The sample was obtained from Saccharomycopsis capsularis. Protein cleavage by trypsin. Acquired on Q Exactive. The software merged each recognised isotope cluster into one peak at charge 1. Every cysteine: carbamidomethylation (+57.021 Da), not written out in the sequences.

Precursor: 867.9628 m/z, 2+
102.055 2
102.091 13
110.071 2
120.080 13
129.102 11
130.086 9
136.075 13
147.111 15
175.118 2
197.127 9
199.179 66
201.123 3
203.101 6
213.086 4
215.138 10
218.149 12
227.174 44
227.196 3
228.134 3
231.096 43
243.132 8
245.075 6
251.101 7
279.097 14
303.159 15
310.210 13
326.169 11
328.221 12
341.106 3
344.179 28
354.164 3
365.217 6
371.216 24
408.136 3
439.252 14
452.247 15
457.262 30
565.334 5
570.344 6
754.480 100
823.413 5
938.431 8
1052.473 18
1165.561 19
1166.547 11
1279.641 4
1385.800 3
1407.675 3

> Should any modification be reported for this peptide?
No, none to report.

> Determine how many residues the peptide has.
Residues: 15.

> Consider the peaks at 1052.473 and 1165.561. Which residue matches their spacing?
Delta = 113.088; match: leucine or isoleucine (L/I) (residue mass 113.084).

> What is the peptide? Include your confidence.
TIIEILNDEELSFAK
Confidence: 99%

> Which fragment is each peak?
102.055 imm(E) | 120.080 imm(F) | 129.102 y1-H2O | 130.086 y1-NH3 | 147.111 y1 | 197.127 b2-H2O | 201.123 y2-NH3 | 215.138 b2 | 218.149 y2 | 310.210 b3-H2O | 328.221 b3 | 365.217 y3 | 439.252 b4-H2O | 452.247 y4 | 457.262 b4 | 565.334 y5 | 570.344 b5 | 823.413 y7 | 938.431 y8 | 1052.473 y9 | 1165.561 y10 | 1407.675 y12

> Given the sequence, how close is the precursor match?
Calculated m/z 867.9616 implies an error of +1.3 ppm.

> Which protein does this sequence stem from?
Alanine--tRNA ligase (ALA1, A0AAV5QUI2, Saccharomycopsis crataegensis), residues 439 to 453.

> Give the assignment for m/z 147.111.
m/z 147.111 is due to y1, that is, the last residue (K), charge 1+.